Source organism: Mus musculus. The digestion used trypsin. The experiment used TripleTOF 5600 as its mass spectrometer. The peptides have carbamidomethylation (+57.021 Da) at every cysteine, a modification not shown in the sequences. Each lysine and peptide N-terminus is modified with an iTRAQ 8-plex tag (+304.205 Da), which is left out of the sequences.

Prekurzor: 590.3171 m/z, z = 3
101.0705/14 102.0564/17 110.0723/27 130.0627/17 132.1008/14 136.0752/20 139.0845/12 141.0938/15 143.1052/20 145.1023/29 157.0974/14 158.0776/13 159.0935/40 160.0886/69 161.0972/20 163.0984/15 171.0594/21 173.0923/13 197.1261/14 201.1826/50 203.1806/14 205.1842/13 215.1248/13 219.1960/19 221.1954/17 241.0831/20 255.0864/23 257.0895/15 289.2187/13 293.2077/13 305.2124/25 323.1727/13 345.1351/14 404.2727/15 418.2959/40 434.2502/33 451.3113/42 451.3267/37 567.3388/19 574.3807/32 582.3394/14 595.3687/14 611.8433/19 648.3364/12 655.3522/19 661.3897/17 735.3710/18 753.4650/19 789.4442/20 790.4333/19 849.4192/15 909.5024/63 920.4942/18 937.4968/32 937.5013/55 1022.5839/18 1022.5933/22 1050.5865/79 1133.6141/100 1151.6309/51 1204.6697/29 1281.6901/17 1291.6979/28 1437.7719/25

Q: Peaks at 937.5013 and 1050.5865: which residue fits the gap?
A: The gap amounts to 113.0852; the matching residue is leucine or isoleucine (L/I) at residue mass 113.0841.

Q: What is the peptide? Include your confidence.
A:
- RAEEFLTASQEAL, confident, 99%

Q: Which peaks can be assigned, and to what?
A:
imm. Q 101.0705
y1 132.1008
cleaved tag 305.2124
b8^2 611.8433
b9^2 655.3522
b3 661.3897
b4 790.4333
a5 909.5024
b5 937.5013
a6 1022.5933
b6 1050.5865
b7-H2O 1133.6141
b7 1151.6309
b8-H2O 1204.6697
b9-H2O 1291.6979
b10 1437.7719

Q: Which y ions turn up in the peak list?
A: y1.